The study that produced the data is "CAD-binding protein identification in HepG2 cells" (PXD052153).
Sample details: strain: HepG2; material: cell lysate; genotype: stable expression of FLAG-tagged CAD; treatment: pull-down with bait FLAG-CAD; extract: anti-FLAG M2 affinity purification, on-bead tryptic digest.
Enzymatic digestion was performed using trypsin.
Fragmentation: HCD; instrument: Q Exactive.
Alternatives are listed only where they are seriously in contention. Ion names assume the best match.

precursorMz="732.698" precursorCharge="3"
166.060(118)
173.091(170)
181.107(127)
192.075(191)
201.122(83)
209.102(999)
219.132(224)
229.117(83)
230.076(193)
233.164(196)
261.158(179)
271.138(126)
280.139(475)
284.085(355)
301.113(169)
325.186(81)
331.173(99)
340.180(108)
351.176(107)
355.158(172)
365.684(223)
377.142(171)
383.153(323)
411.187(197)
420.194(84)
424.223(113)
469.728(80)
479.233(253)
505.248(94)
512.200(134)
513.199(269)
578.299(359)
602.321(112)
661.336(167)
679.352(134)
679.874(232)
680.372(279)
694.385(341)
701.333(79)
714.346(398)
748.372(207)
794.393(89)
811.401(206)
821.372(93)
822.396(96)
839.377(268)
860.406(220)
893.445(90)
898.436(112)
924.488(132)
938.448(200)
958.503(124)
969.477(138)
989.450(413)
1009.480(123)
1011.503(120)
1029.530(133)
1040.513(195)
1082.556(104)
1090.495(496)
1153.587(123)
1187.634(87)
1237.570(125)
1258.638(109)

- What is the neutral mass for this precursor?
  2195.072 Da [(m/z − 1.00728) × 3].

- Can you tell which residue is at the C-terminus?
  Serine (S)

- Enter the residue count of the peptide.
  It contains 21 residues.

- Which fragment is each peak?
  - y2, 219.132
- y9, 1029.530
- y12, 1258.638
- b2, 209.102
- b3, 280.139
- b4, 351.176
- b5, 479.233
- b6, 578.299
- b7, 679.352
- b7++, 340.180
- b8, 839.377
- b8++, 420.194
- b9, 938.448
- b9++, 469.728
- b10, 1009.480
- b10++, 505.248
- b14++, 701.333
- y2-H2O, 201.122
- y9-H2O, 1011.503
- b7-H2O, 661.336
- b7-H2O++, 331.173
- b8-H2O, 821.372
- b8-H2O++, 411.187
- a2, 181.107
- int AAQ, 271.138

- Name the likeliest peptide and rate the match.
  AHAAQVTC(+57.02)VAASPHKDSVFLS (prob. 99%)

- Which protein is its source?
  Methylosome protein WDR77 (WDR77, Q9BQA1), residues 165 to 185.

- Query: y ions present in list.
  y2, y9 and y12.

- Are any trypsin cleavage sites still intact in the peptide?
  1, namely after K15.

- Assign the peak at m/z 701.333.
  The peak at m/z 701.333 is the ion b14++, which here means the first 14 residues (AHAAQVTCVAASPH), charge 2+.